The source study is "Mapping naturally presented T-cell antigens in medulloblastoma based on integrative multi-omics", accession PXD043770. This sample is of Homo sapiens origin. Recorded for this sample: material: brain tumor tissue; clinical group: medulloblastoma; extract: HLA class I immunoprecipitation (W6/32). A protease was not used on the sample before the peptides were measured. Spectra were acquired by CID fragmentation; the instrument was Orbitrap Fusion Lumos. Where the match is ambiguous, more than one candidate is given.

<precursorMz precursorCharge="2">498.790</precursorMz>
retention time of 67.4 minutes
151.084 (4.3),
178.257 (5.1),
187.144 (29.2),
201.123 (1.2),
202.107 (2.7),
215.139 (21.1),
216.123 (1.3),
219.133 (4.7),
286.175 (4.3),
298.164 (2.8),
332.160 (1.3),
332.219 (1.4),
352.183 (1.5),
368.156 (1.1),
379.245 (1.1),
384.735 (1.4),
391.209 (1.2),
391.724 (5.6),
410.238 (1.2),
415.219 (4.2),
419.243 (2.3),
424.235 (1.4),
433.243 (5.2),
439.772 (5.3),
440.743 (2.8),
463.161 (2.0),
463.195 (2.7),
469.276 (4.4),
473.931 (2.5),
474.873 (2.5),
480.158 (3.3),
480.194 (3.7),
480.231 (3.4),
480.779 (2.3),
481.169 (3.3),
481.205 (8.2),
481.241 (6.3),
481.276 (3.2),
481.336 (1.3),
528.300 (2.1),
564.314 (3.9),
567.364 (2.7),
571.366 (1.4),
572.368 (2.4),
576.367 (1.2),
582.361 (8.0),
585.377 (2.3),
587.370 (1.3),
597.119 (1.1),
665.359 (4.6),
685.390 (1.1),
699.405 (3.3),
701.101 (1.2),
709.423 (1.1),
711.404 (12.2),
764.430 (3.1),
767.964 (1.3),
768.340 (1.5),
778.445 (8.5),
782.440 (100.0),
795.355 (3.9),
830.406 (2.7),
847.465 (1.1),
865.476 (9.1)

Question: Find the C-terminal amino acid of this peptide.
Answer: That is leucine or isoleucine (L/I).

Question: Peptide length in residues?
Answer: Peptide length = 9 residues.

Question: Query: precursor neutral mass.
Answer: 995.565 Da, i.e. (m/z − 1.00728) × 2.

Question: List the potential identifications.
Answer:
* TLAELHISL (prob. 99%)

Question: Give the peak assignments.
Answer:
m/z 187.144: a2
m/z 201.123: y2-H2O
m/z 215.139: b2
m/z 219.133: y2
m/z 286.175: b3
m/z 332.219: y3
m/z 391.724: y7(2+)
m/z 415.219: b4
m/z 424.235: b8-H2O(2+)
m/z 433.243: b8(2+)
m/z 469.276: y4
m/z 528.300: b5
m/z 582.361: y5
m/z 665.359: b6
m/z 711.404: y6
m/z 764.430: y7-H2O
m/z 778.445: b7
m/z 782.440: y7
m/z 847.465: b8-H2O
m/z 865.476: b8

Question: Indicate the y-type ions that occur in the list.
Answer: y2, y3, y4, y5, y6 and y7.

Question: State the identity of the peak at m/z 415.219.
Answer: That peak, m/z 415.219, is b4: the first 4 residues (TLAE), charge 1+.

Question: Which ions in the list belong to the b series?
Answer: b2, b3, b4, b5, b6, b7 and b8.

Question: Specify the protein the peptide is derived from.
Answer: Protein NLRC5 (NLRC5, Q86WI3), residues 927 to 935.